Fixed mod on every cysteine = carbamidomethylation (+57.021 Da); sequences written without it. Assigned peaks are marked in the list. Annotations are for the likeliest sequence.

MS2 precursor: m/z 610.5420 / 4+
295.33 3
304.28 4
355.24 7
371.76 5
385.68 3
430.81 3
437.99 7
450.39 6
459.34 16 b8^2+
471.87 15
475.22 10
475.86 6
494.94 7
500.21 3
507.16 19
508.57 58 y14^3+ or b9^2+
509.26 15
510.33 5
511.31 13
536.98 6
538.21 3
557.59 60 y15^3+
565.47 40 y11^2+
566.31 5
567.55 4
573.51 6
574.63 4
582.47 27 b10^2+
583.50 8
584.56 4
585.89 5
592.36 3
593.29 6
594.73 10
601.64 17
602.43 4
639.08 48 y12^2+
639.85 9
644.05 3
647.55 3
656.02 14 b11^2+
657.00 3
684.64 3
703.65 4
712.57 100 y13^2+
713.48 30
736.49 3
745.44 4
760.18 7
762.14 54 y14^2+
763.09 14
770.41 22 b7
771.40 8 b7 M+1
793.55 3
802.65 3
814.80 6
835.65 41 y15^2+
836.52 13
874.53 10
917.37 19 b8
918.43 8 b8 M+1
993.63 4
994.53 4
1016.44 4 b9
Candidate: LHGDSPYFVM(+15.99)FGPDICGPGTKK
Chance of being right: 90%
PTMs: oxidation on M10; Precursor error: -0.4 ppm; Intensity explained: 60%; Cleavages seen: 5 of 21; Measured neutral mass: 2438.139 Da

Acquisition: Species sampled: Magallana gigas. Recorded for this sample: material: gill mitochondria; extract: phosphoprotein-enriched mitochondrial proteins. The peptides come from proteins digested with trypsin. The fragment scans are low resolution (about ±0.5 m/z).